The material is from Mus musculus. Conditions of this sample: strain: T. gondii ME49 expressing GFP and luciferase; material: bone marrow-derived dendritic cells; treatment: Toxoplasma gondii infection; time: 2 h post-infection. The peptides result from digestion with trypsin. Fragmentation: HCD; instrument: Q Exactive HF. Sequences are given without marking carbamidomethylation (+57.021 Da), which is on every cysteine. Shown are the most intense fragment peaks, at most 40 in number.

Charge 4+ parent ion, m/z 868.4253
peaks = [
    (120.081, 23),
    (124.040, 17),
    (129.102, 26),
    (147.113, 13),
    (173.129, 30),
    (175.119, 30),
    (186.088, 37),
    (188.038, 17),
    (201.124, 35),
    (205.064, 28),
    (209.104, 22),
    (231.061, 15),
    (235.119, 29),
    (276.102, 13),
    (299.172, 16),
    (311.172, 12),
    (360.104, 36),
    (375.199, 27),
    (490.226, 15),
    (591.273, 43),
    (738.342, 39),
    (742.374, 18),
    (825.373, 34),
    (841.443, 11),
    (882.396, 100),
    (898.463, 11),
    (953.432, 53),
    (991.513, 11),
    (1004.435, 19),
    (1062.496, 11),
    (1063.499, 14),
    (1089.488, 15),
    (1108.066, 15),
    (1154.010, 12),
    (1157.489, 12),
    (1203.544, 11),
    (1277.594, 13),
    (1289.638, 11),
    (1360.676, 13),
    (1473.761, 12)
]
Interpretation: ANLEAFTADKDIAITSDKPAAAVGM(ox)AGSFTDAER [0.90]
Modified residues: oxidation on M25 | Molecular formula: C148H236N40O54S | Precursor mass error: +1.4 ppm | Explained intensity: 58% | Cleavages seen: 15 of 33 | Organism: Mus musculus | Residues the ladder does not order: A1-N2, E4-I12, T15-A22, G24-M25, A32-E33
Annotated peaks: 175.119 y1, 375.199 y3, 490.226 y4, 591.273 y5, 738.342 y6, 825.373 y7, 882.396 y8, 953.432 y9, 1157.489 y11, 186.088 b2, 299.172 b3, 1289.638 b12, 1360.676 b13, 1473.761 b14, 1108.066 b22++, 205.064 GM(ox) internal, 276.102 GM(ox)A internal, 311.172 PAAA internal, 120.081 immonium F